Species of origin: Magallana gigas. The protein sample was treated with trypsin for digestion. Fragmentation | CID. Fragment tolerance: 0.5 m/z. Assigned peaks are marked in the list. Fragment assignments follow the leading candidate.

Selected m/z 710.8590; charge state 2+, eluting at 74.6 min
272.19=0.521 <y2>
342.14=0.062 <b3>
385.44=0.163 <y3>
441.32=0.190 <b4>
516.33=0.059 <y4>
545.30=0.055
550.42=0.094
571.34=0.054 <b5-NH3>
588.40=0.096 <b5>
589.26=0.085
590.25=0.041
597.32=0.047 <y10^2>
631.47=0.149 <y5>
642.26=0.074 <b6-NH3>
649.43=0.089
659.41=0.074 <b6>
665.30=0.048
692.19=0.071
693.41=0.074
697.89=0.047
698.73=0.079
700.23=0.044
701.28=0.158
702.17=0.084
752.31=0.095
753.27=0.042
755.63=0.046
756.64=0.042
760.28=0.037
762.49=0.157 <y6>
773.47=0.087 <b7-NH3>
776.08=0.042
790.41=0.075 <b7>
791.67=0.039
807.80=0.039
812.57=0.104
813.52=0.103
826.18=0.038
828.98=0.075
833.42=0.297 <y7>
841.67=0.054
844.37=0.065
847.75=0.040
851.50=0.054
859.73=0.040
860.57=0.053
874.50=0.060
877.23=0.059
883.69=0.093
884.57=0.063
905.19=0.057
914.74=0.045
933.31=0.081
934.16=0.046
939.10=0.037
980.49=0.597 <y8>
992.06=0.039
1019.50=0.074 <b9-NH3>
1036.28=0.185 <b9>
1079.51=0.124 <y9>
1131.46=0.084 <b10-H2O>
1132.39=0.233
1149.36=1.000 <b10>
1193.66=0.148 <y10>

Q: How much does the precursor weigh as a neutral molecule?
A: 1419.703 Da, where the mass equals 2 times (m/z − 1.00728).

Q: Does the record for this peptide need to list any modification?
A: Nope.

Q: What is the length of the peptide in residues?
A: The peptide has 12 residues.

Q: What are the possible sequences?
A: NLNVFAMDMIPR
Conf.: 99%
Not ruled out: none

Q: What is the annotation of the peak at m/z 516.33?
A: m/z 516.33 is identified as y4, representing the last 4 residues (MIPR), charge 1+.

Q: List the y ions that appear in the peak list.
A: y2, y3, y4, y5, y6, y7, y8, y9 and y10.

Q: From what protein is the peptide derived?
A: NAD(P) transhydrogenase, mitochondrial (CGI_10012611, K1QU53), residues 161 to 172.